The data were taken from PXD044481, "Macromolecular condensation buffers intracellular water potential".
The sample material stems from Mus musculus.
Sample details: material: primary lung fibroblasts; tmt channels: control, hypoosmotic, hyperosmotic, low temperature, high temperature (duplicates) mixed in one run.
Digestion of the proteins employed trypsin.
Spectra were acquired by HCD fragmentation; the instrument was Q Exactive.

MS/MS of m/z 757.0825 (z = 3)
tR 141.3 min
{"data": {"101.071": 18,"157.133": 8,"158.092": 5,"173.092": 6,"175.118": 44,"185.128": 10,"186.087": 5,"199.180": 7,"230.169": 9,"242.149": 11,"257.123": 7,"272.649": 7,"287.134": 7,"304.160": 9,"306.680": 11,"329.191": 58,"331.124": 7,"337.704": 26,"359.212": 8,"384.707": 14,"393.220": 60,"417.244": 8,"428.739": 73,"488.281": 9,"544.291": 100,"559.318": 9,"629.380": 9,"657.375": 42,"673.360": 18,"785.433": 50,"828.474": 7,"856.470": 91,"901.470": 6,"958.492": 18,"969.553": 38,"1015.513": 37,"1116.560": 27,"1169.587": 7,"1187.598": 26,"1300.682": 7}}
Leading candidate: [TMT6plex]-EANLQALIATGGDINAAIER
Assignment confidence: 99%
Elemental formula: C94[13C]4H166N27[15N]O33; Calculated monoisotopic mass: 2268.2277 Da; Mass error: -0.9 ppm; Backbone bonds with an ion: 17 of 19; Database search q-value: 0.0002; Precursor neutral mass: 2268.226 Da
Peak assignments: 175.118 [y1+]; 304.160 [y2+]; 417.244 [y3+]; 488.281 [y4+]; 559.318 [y5+]; 673.360 [y6+]; 901.470 [y8+]; 958.492 [y9+]; 1015.513 [y10+]; 1116.560 [y11+]; 1187.598 [y12+]; 1300.682 [y13+]; 359.212 [b1+]; 544.291 [b3+]; 657.375 [b4+]; 785.433 [b5+]; 856.470 [b6+]; 969.553 [b7+]; 158.092 [y1-NH3+]; 287.134 [y2-NH3+]; 1169.587 [y12-H2O+]; 629.380 [a4+]; 828.474 [a6+]; 157.133 [int AL-CO]; 173.092 [int AT]; 185.128 [int AL]; 186.087 [int AN]; 242.149 [int LQ]; 257.123 [int NAA]; 331.124 [int TGGD]; 101.071 [imm. Q]; 230.169 [cleaved tag]